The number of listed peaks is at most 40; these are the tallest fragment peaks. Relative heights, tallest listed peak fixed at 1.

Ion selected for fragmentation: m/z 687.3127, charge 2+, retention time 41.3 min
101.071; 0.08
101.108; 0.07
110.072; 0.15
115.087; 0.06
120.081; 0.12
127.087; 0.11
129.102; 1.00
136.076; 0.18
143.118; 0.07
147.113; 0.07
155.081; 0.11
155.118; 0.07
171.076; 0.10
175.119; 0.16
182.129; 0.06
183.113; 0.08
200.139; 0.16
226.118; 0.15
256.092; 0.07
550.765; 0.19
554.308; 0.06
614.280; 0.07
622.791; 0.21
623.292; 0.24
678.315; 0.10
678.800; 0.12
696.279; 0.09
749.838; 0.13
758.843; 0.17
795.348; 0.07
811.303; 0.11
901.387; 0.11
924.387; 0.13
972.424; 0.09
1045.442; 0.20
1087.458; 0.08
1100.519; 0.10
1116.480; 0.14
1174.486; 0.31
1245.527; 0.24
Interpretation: KASYLDC(gsh)IR
Posterior probability: 85%
PTMs: glutathionylation on C7; Formula: C56H92N16O20S2; Calculated monoisotopic mass: 1372.6115 Da; Precursor mass error: -0.5 ppm; Backbone bonds with an ion: 7 of 8; Residues whose order the peaks leave open: C7-I8
Annotation: 175.119: y1 +R | 696.279: y3 +C(gsh)I | 811.303: y4 +D | 924.387: y5 +L | 1087.458: y6 +Y | 1174.486: y7 +S | 1245.527: y8 +A | 200.139: b2 +KA | 182.129: b2-H2O | 183.113: b2-NH3 | 101.108: a1 | 678.315: p-H2O++ | 678.800: p-NH3++ | 136.076: immonium Y

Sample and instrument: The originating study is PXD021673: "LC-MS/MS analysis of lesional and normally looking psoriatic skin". Derived from Homo sapiens. Sample conditions: material: healthy skin; clinical group: healthy volunteer. Enzyme used for proteolysis: trypsin. Instrument and fragmentation method: Q Exactive, HCD.